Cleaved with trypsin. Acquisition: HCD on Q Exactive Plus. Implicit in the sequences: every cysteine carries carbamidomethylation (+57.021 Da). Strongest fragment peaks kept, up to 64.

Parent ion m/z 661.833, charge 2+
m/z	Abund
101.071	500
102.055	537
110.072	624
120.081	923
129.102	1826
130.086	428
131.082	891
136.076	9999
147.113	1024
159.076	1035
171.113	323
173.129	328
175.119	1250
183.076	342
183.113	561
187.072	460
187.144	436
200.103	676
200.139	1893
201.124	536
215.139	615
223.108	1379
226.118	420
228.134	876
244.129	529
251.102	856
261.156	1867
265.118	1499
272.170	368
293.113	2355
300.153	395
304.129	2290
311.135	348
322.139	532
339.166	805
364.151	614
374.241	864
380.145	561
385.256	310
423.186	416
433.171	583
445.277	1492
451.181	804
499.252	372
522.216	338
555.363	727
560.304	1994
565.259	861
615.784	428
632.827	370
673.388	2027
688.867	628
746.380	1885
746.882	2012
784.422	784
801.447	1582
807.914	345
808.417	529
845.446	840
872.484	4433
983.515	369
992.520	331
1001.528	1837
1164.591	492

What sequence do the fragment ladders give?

A neutral mass of 1321.651 Da follows from the precursor at m/z 661.833 with charge 2+.

y-ion ladder, read starting at the C-terminus, from H2O plus a proton (19.018):
y1 147.113: +128.095 = K
y2 261.156: +114.043 = N
y3 374.241: +113.085 = L/I
y4 445.277: +71.036 = A
y5 560.304: +115.027 = D
y6 673.388: +113.084 = L/I
y7 801.447: +128.059 = Q
y8 872.484: +71.037 = A
y9 1001.528: +129.044 = E
y10 1164.591: +163.063 = Y
Subtracting the last y ion from MH+: 158.07 = a gap consistent with A + S, or G + T

In the b series, reading runs from the N-terminus and begins at a proton (1.007):
b2 159.076: +158.069 = a gap consistent with A + S, or G + T
b3 322.139: +163.063 = Y
b4 451.181: +129.042 = E
b5 522.216: +71.035 = A

These singly charged ions give only part of the sequence: [gap 158.069]YEAQLDALNK. L stands for leucine or isoleucine, which have the same mass.

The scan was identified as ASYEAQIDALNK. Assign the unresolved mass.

Gap 158.069 -> AS (158.069)
The whole peptide comes to 1321.651 Da, against 1321.651 measured.

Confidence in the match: very strong, 99%
Annotated peaks: y1 = 147.11, y2 = 261.16, y3 = 374.24, y4 = 445.28, y5 = 560.30, y6 = 673.39, y7 = 801.45, y8 = 872.48, y9 = 1001.53, y10 = 1164.59, b2 = 159.08, b3 = 322.14, b4 = 451.18, b5 = 522.22, y1-H2O = 129.10, y1-NH3 = 130.09, y2-NH3 = 244.13, y7-NH3 = 784.42, y9-H2O = 983.52, b3-H2O = 304.13, b4-H2O = 433.17, a2 = 131.08, a4 = 423.19, int DA = 187.07, int AQ = 200.10, int LN-CO = 200.14, int SY-CO = 223.11, int LN = 228.13, int SY = 251.10, int YE-CO = 265.12, int YE = 293.11, int IDA = 300.15, int YEA = 364.15, int SYE = 380.15, immonium Q = 101.07, immonium E = 102.06, immonium Y = 136.08